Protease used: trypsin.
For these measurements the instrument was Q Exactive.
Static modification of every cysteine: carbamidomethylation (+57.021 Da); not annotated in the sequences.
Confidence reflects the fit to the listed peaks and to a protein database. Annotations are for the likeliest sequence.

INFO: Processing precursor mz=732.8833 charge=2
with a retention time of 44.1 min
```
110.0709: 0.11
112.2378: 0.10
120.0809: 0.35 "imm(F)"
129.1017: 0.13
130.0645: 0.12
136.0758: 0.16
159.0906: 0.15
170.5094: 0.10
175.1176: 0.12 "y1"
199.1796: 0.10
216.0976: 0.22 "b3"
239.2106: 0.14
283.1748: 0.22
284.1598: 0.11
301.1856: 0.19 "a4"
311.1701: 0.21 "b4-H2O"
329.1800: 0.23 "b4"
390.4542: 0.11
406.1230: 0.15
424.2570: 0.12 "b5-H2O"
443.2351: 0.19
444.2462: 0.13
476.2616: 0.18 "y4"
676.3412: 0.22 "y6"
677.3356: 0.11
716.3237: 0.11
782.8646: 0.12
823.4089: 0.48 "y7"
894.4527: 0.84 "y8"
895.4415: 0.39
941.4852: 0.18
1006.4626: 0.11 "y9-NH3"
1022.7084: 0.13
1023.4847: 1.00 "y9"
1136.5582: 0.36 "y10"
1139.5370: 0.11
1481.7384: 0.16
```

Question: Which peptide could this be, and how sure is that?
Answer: GGTLLEAFAELMGR (prob. 0.90)

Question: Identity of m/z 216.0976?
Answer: m/z 216.0976 is due to b3, that is, the first 3 residues (GGT), charge 1+.